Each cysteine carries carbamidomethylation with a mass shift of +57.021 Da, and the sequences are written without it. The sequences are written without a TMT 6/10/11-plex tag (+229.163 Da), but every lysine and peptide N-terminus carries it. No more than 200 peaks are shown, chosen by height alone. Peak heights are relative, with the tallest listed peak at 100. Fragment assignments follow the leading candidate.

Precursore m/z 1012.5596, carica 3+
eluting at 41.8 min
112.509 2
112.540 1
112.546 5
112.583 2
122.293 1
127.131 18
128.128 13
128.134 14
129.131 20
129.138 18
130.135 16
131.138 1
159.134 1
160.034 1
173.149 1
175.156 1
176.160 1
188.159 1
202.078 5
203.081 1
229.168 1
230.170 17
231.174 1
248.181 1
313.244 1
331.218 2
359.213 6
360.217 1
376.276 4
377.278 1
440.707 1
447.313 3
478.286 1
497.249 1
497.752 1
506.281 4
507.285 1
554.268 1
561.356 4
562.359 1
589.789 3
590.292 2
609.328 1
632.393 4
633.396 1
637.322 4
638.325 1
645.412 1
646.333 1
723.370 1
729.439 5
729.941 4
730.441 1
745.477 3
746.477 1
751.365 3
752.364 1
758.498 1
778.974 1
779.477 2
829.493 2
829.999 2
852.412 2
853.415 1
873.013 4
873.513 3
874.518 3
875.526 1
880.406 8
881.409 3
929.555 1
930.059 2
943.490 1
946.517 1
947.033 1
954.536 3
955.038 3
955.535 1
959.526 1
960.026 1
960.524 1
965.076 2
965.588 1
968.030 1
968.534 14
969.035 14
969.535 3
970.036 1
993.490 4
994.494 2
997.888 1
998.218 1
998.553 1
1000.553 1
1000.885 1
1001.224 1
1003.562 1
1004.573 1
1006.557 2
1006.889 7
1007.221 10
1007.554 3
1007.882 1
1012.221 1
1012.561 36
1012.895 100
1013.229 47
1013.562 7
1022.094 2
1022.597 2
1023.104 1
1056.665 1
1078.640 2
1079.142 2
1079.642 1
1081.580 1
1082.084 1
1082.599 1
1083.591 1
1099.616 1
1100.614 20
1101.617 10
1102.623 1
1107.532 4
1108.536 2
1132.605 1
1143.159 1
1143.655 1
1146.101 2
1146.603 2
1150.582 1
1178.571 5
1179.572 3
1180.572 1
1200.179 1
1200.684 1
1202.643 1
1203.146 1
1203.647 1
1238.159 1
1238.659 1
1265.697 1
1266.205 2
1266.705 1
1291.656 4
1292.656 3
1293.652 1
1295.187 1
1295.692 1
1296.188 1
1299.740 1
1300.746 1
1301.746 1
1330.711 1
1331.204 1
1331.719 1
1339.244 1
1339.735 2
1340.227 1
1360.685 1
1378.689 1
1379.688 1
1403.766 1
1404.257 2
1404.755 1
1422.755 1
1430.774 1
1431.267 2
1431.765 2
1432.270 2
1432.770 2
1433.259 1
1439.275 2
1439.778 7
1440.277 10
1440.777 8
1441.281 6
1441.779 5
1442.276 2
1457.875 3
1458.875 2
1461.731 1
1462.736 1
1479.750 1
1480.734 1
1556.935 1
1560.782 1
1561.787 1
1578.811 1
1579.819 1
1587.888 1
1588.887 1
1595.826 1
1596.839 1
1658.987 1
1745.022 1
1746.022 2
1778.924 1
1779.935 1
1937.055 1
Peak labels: 376.276 y1, 447.313 y2, 561.356 y3, 632.393 y4, 745.477 y5, 1003.562 y7, 1100.614 y8, 1457.875 y9, 729.439 y9(2+), 1556.935 y10, 778.974 y10(2+), 829.493 y11(2+), 1745.022 y12, 873.013 y12(2+), 929.555 y13(2+), 965.076 y14(2+), 1022.094 y15(2+), 1078.640 y16(2+), 1143.159 y17(2+), 1200.179 y18(2+), 1265.697 y19(2+), 1339.244 y20(2+), 359.213 b1, 506.281 b2, 637.322 b3, 751.365 b4, 880.406 b5, 993.490 b6, 1107.532 b7, 1178.571 b8, 1291.656 b9, 1378.689 b10, 1578.811 b12, 968.534 b13(2+), 1081.580 b15(2+), 1146.101 b16(2+), 1202.643 b17(2+), 1238.159 b18(2+), 1295.187 b19(2+), 1330.711 b20(2+), 1082.599 y8-18, 1083.591 y8-17, 1360.685 b10-18, 1461.731 b11-18, 1560.782 b12-18, 959.526 b13-18(2+), 960.026 b13-17(2+), 331.218 a1, 478.286 a2, 609.328 a3, 723.370 a4, 852.412 a5, 1150.582 a8, 1006.557 precursor-18(3+), 1006.889 precursor-17(3+), 1012.561 precursor(3+), 645.412 int. STVK, 230.170 cleaved tag, 127.131 tag reporter, 128.128 tag reporter, 128.134 tag reporter, 129.131 tag reporter, 129.138 tag reporter, 130.135 tag reporter, 131.138 tag reporter, 231.174 cleaved tag 13C, 360.217 b1 13C, 377.278 y1 13C, 507.285 b2 13C, 562.359 y3 13C, 633.396 y4 13C, 638.325 b3 13C, 729.941 y9(2+) 13C, 730.441 y9(2+) 13C2, 746.477 y5 13C, 752.364 b4 13C, 779.477 y10(2+) 13C, 829.999 y11(2+) 13C, 853.415 a5 13C, 873.513 y12(2+) 13C, 881.409 b5 13C, 930.059 y13(2+) 13C, 960.524 b13-17(2+) 13C, 969.035 b13(2+) 13C, 969.535 b13(2+) 13C2, 970.036 b13(2+) 13C3, 994.494 b6 13C, 1004.573 y7 13C, 1007.221 precursor-17(3+) 13C, 1007.554 precursor-17(3+) 13C2, 1007.882 precursor-17(3+) 13C3, 1012.895 precursor(3+) 13C, 1013.229 precursor(3+) 13C2, 1013.562 precursor(3+) 13C3, 1022.597 y15(2+) 13C, 1023.104 y15(2+) 13C2, 1079.142 y16(2+) 13C, 1079.642 y16(2+) 13C2, 1082.084 b15(2+) 13C, 1101.617 y8 13C, 1102.623 y8 13C2, 1108.536 b7 13C, 1143.655 y17(2+) 13C, 1146.603 b16(2+) 13C, 1179.572 b8 13C, 1180.572 b8 13C2, 1200.684 y18(2+) 13C, 1203.146 b17(2+) 13C, 1203.647 b17(2+) 13C2, 1238.659 b18(2+) 13C, 1266.205 y19(2+) 13C, 1266.705 y19(2+) 13C2, 1292.656 b9 13C, 1293.652 b9 13C2, 1295.692 b19(2+) 13C, 1296.188 b19(2+) 13C2, 1331.204 b20(2+) 13C, 1339.735 y20(2+) 13C, 1340.227 y20(2+) 13C2, 1379.688 b10 13C, 1458.875 y9 13C, 1462.736 b11-18 13C, 1561.787 b12-18 13C, 1579.819 b12 13C, 1746.022 y12 13C
Peptide: EFMNELNAISTVKPEELANAK (0.99)
Modified residues: only the fixed ones | Elemental formula: C126[13C]12H226N29[15N]3O41S | Theoretical neutral mass: 3034.6618 Da | Bond coverage: 20 of 20 | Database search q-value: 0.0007 | Precursor neutral mass: 3034.657 Da | Stretches of unproven order: none

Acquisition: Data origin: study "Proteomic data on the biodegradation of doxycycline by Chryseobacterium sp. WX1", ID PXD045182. Organism: Chryseobacterium sp. P567. A doxycycline-degrading bacterium, Chryseobacterium sp. WX1, was studied to understand the molecular basis of doxycycline degradation. Cells were grown in triplicate in degradation medium with or without doxycycline (50 mg/L) for 24 h, and proteomes were compared by TMT-labelled quantitative proteomics, with the pooled TMT sample fractionated into 14 runs. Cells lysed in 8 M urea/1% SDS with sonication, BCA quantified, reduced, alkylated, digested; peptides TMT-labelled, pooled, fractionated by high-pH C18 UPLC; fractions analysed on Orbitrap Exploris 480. The sample: strain: WX1; material: cells; time: 24 h; medium: doxycycline degradation medium. enzyme=trypsin. Fragmentation: HCD; instrument: Orbitrap Exploris 480.